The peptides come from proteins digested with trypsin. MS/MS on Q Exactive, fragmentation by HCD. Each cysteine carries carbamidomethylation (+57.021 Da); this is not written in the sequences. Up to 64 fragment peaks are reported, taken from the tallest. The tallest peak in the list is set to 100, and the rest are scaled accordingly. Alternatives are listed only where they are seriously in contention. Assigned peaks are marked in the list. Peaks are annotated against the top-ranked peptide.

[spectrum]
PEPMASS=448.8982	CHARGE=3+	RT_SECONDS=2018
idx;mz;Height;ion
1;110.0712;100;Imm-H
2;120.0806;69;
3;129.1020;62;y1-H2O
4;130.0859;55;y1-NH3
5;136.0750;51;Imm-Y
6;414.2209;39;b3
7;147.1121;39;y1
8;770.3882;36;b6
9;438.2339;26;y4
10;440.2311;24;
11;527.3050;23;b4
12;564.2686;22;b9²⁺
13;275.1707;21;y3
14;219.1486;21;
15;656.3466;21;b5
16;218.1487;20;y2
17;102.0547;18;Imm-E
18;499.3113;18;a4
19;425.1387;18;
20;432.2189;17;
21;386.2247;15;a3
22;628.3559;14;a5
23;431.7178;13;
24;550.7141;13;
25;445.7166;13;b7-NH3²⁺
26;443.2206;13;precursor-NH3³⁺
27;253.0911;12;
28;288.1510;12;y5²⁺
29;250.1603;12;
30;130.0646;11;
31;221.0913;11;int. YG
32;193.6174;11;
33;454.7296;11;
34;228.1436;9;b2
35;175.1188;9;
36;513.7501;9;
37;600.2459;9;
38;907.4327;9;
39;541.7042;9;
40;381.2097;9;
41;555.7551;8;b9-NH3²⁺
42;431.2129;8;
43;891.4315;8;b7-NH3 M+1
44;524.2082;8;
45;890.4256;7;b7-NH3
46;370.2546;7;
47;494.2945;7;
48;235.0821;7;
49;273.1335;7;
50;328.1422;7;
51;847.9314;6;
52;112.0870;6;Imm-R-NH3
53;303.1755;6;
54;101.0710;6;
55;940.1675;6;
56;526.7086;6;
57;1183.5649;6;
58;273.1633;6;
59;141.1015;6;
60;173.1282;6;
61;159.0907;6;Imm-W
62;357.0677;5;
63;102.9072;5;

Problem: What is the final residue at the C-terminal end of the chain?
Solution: The residue is lysine (K).

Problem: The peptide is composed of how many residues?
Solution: The peptide has 11 residues.

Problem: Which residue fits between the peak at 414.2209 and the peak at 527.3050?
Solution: A gap of 113.0841 fits leucine or isoleucine (L/I), residue mass 113.0841.

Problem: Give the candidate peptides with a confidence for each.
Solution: {"RAWIENHYGAK": "very strong, 99%"}

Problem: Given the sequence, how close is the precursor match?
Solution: m/z calculated: 448.8984. Resulting error: -0.5 ppm.

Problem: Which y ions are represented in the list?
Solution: y1, y2, y3, y4 and y5.

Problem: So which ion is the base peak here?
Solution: m/z 110.0712 is assigned as Imm-H, that is, the immonium ion of histidine.